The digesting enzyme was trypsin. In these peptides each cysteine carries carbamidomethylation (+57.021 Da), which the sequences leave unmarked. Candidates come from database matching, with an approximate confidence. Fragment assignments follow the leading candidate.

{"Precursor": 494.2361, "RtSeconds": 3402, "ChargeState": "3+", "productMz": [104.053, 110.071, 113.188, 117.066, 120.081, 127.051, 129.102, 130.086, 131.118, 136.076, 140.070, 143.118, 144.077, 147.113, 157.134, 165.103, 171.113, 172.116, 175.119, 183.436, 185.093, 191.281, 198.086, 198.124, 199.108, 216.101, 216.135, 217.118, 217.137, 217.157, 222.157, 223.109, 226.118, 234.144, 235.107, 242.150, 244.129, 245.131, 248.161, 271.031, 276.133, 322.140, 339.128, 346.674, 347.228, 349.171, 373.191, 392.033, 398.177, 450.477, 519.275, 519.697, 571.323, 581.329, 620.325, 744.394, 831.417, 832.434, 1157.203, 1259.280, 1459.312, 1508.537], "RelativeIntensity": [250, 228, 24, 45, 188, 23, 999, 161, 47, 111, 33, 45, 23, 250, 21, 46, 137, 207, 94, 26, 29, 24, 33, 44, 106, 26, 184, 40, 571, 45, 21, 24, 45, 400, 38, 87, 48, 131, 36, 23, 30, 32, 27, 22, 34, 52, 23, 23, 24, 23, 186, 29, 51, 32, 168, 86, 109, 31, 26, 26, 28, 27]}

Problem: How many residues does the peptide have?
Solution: Residues: 14.

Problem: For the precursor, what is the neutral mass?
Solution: Subtract 1.00728 from the m/z and multiply the result by 3: 1479.686 Da.

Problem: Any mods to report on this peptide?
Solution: No, nothing to report.

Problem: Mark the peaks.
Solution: y1 +K = 147.113; y2 +S = 234.144; y3 +D = 349.171; y5 +GL = 519.275; y6 +T = 620.325; b2 +ML = 245.131; b3 +Q = 373.191; y1-H2O = 129.102; y1-NH3 = 130.086; y2-H2O = 216.135; y2-NH3 = 217.118; a2 = 217.137; internal GL-CO = 143.118; internal GL = 171.113; internal LQ = 242.150; imm M = 104.053

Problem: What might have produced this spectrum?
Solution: MLQTGDNTTGLDSK
ID confidence: 99%

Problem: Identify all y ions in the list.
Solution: y1, y2, y3, y5 and y6.

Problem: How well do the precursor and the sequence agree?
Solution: From the calculated m/z, 494.2365, an error of -0.7 ppm follows.